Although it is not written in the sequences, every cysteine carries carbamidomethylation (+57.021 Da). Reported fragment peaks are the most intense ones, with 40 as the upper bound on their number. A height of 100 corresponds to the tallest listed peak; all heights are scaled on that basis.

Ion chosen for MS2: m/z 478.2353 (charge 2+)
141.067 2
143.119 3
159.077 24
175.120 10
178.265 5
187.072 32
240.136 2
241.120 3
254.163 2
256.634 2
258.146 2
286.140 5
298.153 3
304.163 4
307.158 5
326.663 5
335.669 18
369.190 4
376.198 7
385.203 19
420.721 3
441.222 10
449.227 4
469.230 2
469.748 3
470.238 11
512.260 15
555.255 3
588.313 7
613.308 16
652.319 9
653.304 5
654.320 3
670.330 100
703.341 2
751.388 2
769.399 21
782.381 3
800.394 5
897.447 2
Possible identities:
1. DAVGTAHER - 99%
PTMs: none | Elemental formula: C38H62N14O15 | Calculated monoisotopic mass: 954.4519 Da | Mass error: +4.3 ppm | Share of listed intensity explained: 83% | Bond coverage: 8 of 8 | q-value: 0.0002 | Protein match: Hypothetical conserved protein (RHE_CH02340, Q2K7R6) | Location: 654-662 | Protein's organism: Rhizobium etli | Neutral mass: 954.456 Da | Stretches of unproven order: none
Labelled peaks:
141.067 2 ?
143.119 3 ?
159.077 24 a2
175.120 10 y1
178.265 5 ?
187.072 32 b2
240.136 2 ?
241.120 3 ?
254.163 2 ?
256.634 2 y4^2
258.146 2 a3
286.140 5 b3
298.153 3 y5-18^2
304.163 4 y2
307.158 5 y5^2
326.663 5 y6-18^2
335.669 18 y6^2
369.190 4 ?
376.198 7 y7-18^2
385.203 19 y7^2
420.721 3 y8^2
441.222 10 y3
449.227 4 ?
469.230 2 precursor-18^2
469.748 3 ?
470.238 11 ?
512.260 15 y4
555.255 3 ?
588.313 7 ?
613.308 16 y5
652.319 9 y6-18
653.304 5 y6-17
654.320 3 ?
670.330 100 y6
703.341 2 ?
751.388 2 y7-18
769.399 21 y7
782.381 3 ?
800.394 5 ?
897.447 2 ?
Further peaks fit a co-eluting peptide: RPDGEVQR, charge 2, m/z 478.75; its peaks: 254.16 b2 | 369.19 b3 | 555.26 b5 | 588.31 y5 | 654.32 b6 | 703.34 y6 | 782.38 b7 | 800.39 y7

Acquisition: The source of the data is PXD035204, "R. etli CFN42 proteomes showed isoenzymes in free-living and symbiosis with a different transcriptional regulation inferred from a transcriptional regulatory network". The specimen is from Rhizobium etli CFN 42. Sample conditions: strain: CFN42; material: bacteroids from root nodules; setting: symbiosis with Phaseolus vulgaris; time: 18 days post-inoculation. Protein digestion was performed with trypsin. Acquisition details: instrument LTQ, fragmentation HCD.